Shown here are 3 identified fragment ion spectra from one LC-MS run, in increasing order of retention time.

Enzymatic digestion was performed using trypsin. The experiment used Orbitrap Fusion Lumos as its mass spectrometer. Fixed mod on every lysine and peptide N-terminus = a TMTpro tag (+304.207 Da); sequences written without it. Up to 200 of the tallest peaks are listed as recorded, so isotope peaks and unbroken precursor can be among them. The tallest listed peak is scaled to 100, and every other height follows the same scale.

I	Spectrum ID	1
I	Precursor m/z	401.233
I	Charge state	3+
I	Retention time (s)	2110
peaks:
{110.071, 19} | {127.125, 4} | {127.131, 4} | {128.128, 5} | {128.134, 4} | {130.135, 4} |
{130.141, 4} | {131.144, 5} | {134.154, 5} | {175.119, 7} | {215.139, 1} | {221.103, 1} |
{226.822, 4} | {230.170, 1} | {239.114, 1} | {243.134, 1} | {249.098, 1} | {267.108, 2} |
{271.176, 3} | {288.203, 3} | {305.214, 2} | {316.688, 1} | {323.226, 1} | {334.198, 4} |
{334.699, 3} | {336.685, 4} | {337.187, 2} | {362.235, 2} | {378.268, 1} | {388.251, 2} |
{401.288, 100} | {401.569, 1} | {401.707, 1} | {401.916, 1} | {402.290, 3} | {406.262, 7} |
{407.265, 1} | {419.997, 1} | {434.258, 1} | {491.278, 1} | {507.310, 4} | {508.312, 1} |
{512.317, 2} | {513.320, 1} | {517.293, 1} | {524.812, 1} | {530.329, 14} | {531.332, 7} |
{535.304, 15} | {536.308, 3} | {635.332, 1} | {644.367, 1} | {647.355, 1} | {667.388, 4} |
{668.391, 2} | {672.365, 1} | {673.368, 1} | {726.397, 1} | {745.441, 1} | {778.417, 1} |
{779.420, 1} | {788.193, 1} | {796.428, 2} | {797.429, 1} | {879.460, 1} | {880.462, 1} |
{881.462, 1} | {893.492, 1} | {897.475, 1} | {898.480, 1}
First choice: TEHEILR (confidence 99%)
Mods: only the fixed ones
Elemental formula: C46[13C]7H89N13[15N]2O16
Matched intensity: 55%
Backbone bonds with an ion: 5 of 6
Order taken from the database: E4-I5
Peak identities: 175.119 -> y1; 288.203 -> y2; 530.329 -> y4; 667.388 -> y5; 334.198 -> y5++; 796.428 -> y6; 406.262 -> b1; 535.304 -> b2; 672.365 -> b3; 336.685 -> b3++; 271.176 -> y2-NH3; 512.317 -> y4-H2O; 778.417 -> y6-H2O; 517.293 -> b2-H2O; 378.268 -> a1; 507.310 -> a2; 644.367 -> a3; 215.139 -> int. EI-CO; 239.114 -> int. EH-CO; 243.134 -> int. EI; 249.098 -> int. EH-H2O; 267.108 -> int. EH; 110.071 -> immonium H; 305.214 -> tag ion; 127.125 -> reporter; 127.131 -> reporter; 128.128 -> reporter; 128.134 -> reporter; 130.135 -> reporter; 130.141 -> reporter; 131.144 -> reporter; 134.154 -> reporter; 334.699 -> y5++ 13C; 337.187 -> b3++ 13C; 407.265 -> b1 13C; 508.312 -> a2 13C; 513.320 -> y4-H2O 13C; 531.332 -> y4 13C; 536.308 -> b2 13C; 668.391 -> y5 13C; 673.368 -> b3 13C; 797.429 -> y6 13C

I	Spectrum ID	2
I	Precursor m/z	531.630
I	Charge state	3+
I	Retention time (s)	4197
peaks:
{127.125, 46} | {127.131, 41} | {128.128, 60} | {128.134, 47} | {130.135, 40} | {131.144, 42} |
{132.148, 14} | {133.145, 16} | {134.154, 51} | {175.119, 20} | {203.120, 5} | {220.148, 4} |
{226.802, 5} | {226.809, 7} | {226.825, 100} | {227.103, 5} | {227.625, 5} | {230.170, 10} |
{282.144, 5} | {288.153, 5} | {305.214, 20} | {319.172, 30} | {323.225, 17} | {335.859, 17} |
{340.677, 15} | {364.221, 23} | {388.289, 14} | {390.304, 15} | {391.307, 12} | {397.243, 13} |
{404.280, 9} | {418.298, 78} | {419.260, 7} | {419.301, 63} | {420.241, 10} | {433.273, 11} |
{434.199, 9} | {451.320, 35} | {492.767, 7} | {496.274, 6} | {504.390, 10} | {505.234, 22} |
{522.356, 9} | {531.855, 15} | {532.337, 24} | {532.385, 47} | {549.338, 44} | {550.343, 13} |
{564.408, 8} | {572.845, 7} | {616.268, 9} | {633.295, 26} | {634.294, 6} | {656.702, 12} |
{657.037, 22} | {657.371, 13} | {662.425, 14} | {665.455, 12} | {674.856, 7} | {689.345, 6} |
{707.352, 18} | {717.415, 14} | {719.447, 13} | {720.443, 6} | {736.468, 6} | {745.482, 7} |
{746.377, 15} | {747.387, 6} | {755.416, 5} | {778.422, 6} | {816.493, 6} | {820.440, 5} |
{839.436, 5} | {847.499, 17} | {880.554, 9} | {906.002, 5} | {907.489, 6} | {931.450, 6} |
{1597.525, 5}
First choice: LMLGQLQADSGR (confidence 99%)
Mods: only the fixed ones
Elemental formula: C61[13C]7H118N18[15N]2O21S
Matched intensity: 50%
Backbone bonds with an ion: 10 of 11
Order taken from the database: S10-G11
Peak identities: 175.119 -> y1; 319.172 -> y3; 434.199 -> y4; 505.234 -> y5; 633.295 -> y6; 746.377 -> y7; 931.450 -> y9; 418.298 -> b1; 549.338 -> b2; 662.425 -> b3; 719.447 -> b4; 847.499 -> b5; 616.268 -> y6-NH3; 390.304 -> a1; 305.214 -> tag ion; 127.125 -> reporter; 127.131 -> reporter; 128.128 -> reporter; 128.134 -> reporter; 130.135 -> reporter; 131.144 -> reporter; 132.148 -> reporter; 133.145 -> reporter; 134.154 -> reporter; 550.343 -> b2 13C; 634.294 -> y6 13C; 720.443 -> b4 13C

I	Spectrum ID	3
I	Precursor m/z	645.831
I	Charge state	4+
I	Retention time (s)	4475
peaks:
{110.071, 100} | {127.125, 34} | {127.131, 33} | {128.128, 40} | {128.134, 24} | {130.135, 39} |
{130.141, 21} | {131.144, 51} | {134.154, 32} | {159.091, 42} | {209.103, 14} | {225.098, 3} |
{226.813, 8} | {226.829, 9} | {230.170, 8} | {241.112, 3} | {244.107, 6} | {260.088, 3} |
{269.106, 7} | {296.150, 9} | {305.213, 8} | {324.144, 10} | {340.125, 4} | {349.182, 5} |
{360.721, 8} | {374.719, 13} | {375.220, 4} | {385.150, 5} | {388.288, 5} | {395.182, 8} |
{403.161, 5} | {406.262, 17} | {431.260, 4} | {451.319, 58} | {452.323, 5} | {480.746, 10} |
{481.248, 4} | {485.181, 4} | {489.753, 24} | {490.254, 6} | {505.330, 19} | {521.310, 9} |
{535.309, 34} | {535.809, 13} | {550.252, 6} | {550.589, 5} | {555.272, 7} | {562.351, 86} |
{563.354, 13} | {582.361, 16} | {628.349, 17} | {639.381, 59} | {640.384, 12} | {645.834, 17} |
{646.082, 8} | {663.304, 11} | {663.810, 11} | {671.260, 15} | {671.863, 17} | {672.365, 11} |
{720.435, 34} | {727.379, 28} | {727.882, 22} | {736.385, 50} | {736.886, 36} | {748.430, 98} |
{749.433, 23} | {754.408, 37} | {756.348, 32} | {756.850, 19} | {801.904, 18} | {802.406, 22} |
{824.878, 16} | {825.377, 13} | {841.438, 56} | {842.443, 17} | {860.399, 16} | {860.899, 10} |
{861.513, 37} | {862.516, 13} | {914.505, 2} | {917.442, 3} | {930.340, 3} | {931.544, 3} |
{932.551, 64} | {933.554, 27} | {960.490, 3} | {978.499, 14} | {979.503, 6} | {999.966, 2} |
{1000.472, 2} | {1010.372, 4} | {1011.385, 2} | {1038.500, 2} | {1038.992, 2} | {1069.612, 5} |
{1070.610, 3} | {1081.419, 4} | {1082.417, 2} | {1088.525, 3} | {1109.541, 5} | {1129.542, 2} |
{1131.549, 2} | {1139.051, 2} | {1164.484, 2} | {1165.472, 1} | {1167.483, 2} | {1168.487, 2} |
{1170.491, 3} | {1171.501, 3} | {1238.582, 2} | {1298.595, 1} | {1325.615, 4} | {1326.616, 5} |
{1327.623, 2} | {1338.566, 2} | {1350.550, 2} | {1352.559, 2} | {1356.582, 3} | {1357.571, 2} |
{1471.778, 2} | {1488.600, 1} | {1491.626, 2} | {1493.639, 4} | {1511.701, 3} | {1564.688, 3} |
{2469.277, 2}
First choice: TVGWIAHWSEMHSDGMK (confidence 99%)
Mods: only the fixed ones
Elemental formula: C103[13C]14H176N26[15N]4O31S2
Matched intensity: 92%
Backbone bonds with an ion: 16 of 16
Order taken from the database: none
Peak identities: 451.319 -> y1; 582.361 -> y2; 639.381 -> y3; 754.408 -> y4; 841.438 -> y5; 978.499 -> y6; 489.753 -> y6++; 1109.541 -> y7; 555.272 -> y7++; 1238.582 -> y8; 1325.615 -> y9; 663.304 -> y9++; 1511.701 -> y10; 756.348 -> y10++; 824.878 -> y11++; 550.252 -> y11+++; 860.399 -> y12++; 406.262 -> b1; 505.330 -> b2; 562.351 -> b3; 748.430 -> b4; 861.513 -> b5; 932.551 -> b6; 1069.612 -> b7; 535.309 -> b7++; 628.349 -> b8++; 671.863 -> b9++; 736.385 -> b10++; 801.904 -> b11++; 999.966 -> b15++; 960.490 -> y6-H2O; 480.746 -> y6-H2O++; 727.379 -> b10-H2O++; 720.435 -> a4; 645.834 -> prec++++; 209.103 -> int. AH; 225.098 -> int. HS; 241.112 -> int. MH-CO; 244.107 -> int. GW; 260.088 -> int. SDG; 269.106 -> int. MH; 296.150 -> int. HW-CO; 324.144 -> int. HW; 340.125 -> int. HSD; 385.150 -> int. WSE-H2O; 395.182 -> int. AHW; 403.161 -> int. WSE; 485.181 -> int. SEMH; 110.071 -> immonium H; 159.091 -> immonium W; 305.213 -> tag ion; 127.125 -> reporter; 127.131 -> reporter; 128.128 -> reporter; 128.134 -> reporter; 130.135 -> reporter; 130.141 -> reporter; 131.144 -> reporter; 134.154 -> reporter; 452.323 -> y1 13C; 481.248 -> y6-H2O++ 13C; 490.254 -> y6++ 13C; 535.809 -> b7++ 13C; 550.589 -> y11+++ 13C; 563.354 -> b3 13C; 640.384 -> y3 13C; 646.082 -> prec++++ 13C; 663.810 -> y9++ 13C; 672.365 -> b9++ 13C; 727.882 -> b10-H2O++ 13C; 736.886 -> b10++ 13C; 749.433 -> b4 13C; 756.850 -> y10++ 13C; 802.406 -> b11++ 13C; 825.377 -> y11++ 13C; 842.443 -> y5 13C; 860.899 -> y12++ 13C; 862.516 -> b5 13C; 933.554 -> b6 13C; 979.503 -> y6 13C; 1000.472 -> b15++ 13C; 1070.610 -> b7 13C; 1326.616 -> y9 13C; 1327.623 -> y9 13C2